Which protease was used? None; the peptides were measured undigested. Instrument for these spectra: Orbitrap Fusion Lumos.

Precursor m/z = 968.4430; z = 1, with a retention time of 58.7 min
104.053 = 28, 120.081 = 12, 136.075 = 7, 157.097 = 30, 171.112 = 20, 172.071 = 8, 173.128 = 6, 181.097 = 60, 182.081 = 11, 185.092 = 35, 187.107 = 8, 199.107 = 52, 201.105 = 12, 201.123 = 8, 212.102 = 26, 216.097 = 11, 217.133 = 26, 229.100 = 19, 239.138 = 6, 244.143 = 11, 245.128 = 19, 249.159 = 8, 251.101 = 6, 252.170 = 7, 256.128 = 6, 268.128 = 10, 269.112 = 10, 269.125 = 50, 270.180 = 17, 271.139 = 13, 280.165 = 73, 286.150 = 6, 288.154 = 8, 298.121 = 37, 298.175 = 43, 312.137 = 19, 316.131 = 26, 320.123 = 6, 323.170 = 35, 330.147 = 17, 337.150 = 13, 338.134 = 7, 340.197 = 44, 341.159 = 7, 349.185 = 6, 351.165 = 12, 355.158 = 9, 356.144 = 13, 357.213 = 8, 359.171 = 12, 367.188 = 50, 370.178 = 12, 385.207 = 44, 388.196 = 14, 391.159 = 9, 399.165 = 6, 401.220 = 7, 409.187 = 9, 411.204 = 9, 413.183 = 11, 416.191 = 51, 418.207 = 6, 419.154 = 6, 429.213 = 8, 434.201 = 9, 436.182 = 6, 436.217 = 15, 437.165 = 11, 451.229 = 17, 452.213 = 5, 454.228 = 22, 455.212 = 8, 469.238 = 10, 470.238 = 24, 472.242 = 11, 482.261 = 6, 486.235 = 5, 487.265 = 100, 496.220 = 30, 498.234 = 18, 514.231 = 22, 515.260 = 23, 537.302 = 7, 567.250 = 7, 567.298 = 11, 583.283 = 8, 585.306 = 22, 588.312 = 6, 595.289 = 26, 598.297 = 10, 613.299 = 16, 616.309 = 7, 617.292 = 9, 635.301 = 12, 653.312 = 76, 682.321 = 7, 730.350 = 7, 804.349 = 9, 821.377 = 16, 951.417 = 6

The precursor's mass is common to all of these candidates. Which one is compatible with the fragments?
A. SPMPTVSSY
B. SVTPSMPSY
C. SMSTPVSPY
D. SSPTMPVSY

A.

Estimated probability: 99%
Ions assigned: 182.08 = y1, 269.11 = y2, 356.14 = y3, 455.21 = y4, 653.31 = y6, 185.09 = b2, 316.13 = b3, 413.18 = b4, 514.23 = b5, 613.30 = b6, 251.10 = y2-H2O, 338.13 = y3-H2O, 635.30 = y6-H2O, 496.22 = b5-H2O, 595.29 = b6-H2O, 682.32 = b7-H2O, 157.10 = a2, 486.24 = a5, 585.31 = a6, 951.42 = parent-NH3, 280.17 = int. PTV-H2O, 288.15 = int. TVS, 298.18 = int. PTV, 312.14 = int. MPT-H2O, 330.15 = int. MPT, 385.21 = int. PTVS, 429.21 = int. MPTV, 472.24 = int. PTVSS, 104.05 = M immonium, 136.08 = Y immonium
Further peaks fit a co-eluting peptide: FPNGVTNGY, 1+, precursor 968.45. Ions: 245.13 = b2, 359.17 = b3, 416.19 = b4, 515.26 = b5, 616.31 = b6, 730.35 = b7, 821.38 = y8